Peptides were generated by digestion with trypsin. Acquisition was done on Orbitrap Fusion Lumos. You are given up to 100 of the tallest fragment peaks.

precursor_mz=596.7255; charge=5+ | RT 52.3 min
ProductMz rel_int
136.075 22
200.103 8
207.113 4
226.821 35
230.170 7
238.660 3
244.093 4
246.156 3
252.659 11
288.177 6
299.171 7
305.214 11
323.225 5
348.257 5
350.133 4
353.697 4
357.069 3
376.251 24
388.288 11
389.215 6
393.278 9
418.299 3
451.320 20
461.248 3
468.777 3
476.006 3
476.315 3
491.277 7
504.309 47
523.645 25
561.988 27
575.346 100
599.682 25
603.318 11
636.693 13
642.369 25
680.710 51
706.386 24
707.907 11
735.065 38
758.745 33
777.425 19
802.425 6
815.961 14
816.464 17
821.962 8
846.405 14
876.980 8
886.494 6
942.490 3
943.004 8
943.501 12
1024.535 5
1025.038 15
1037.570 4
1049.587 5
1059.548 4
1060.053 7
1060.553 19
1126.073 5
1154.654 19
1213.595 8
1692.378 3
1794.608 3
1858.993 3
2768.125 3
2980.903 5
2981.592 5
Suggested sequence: [TMTpro]-AQAMAYDQIDK[TMTpro]SP[Oxidation]EEK[TMTpro]AR
Confidence in the match: probable
Mass error: -1.4 ppm | Intensity explained: 61% | Cleavages seen: 14 of 17 | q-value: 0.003 | Source protein: Elongation factor Tu (tuf, Q6MJ00) | Observed mass: 2978.591 Da | Residues whose order the peaks leave open: K11-S12, A17-R18
Matched peaks: 246.156 is y2, 226.821 is y3³⁺, 468.777 is y5²⁺, 1049.587 is y6, 523.645 is y8³⁺, 561.988 is y9³⁺, 599.682 is y10³⁺, 642.369 is y11³⁺, 680.710 is y12³⁺, 735.065 is y13³⁺, 758.745 is y14³⁺, 802.425 is y15³⁺, 376.251 is b1, 504.309 is b2, 575.346 is b3, 706.386 is b4, 777.425 is b5, 348.257 is a1, 476.315 is a2, 200.103 is internal QA, 244.093 is internal DQ, 350.133 is internal AYD, 136.075 is imm(Y), 305.214 is cleaved tag